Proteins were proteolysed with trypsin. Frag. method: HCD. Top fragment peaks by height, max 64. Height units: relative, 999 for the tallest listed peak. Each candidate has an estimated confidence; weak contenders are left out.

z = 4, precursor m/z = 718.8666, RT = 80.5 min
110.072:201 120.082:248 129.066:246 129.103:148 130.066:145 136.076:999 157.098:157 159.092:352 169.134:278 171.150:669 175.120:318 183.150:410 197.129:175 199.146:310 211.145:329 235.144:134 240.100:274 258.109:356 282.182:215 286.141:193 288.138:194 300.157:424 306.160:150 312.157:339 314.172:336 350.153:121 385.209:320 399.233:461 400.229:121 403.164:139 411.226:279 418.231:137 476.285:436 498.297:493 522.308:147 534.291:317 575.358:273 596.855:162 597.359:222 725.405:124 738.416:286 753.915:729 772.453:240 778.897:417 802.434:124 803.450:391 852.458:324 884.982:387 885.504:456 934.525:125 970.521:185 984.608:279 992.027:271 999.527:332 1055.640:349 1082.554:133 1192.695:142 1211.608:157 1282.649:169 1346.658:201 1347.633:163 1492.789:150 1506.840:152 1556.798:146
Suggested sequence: EQYWSPVDVYVGGAEHAVLHLLYAR [0.99]
Mods: none; Chemical formula: C134H194N34O37; Calculated monoisotopic mass: 2871.4344 Da; Precursor mass error: +1.0 ppm; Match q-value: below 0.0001; Precursor neutral mass: 2871.437 Da; Stretches of unproven order: E1-Q2, Y3-V7, G13-E15, V18-L19, H20-L21, L22-A24
Annotation:
110.072 201 imm H
120.082 248 ?
129.066 246 ?
129.103 148 ?
130.066 145 ?
136.076 999 imm Y
157.098 157 ?
159.092 352 imm W
169.134 278 ?
171.150 669 ?
175.120 318 y1
183.150 410 ?
197.129 175 ?
199.146 310 ?
211.145 329 ?
235.144 134 ?
240.100 274 b2-H2O
258.109 356 b2
282.182 215 ?
286.141 193 ?
288.138 194 ?
300.157 424 ?
306.160 150 ?
312.157 339 internal PVD
314.172 336 ?
350.153 121 ?
385.209 320 ?
399.233 461 ?
400.229 121 ?
403.164 139 b3-H2O
411.226 279 internal PVDV
418.231 137 ?
476.285 436 ?
498.297 493 ?
522.308 147 y4
534.291 317 ?
575.358 273 ?
596.855 162 y10++
597.359 222 ?
725.405 124 y13++
738.416 286 ?
753.915 729 y14++
772.453 240 y6
778.897 417 ?
802.434 124 ?
803.450 391 y15++
852.458 324 ?
884.982 387 y16++
885.504 456 ?
934.525 125 y17++
970.521 185 ?
984.608 279 y8
992.027 271 y18++
999.527 332 ?
1055.640 349 y9
1082.554 133 ?
1192.695 142 y10
1211.608 157 ?
1282.649 169 ?
1346.658 201 ?
1347.633 163 ?
1492.789 150 ?
1506.840 152 ?
1556.798 146 ?
Likely also present: VVDALVPLAEM[+15.9949]FNYVSTLR, charge 3, m/z 718.38; its peaks: 199.15 b2, 314.17 b3, 385.21 b4, 476.29 y4, 498.30 b5, 575.36 y5, 597.36 b6, 738.42 y6, 852.46 y7, 999.53 y8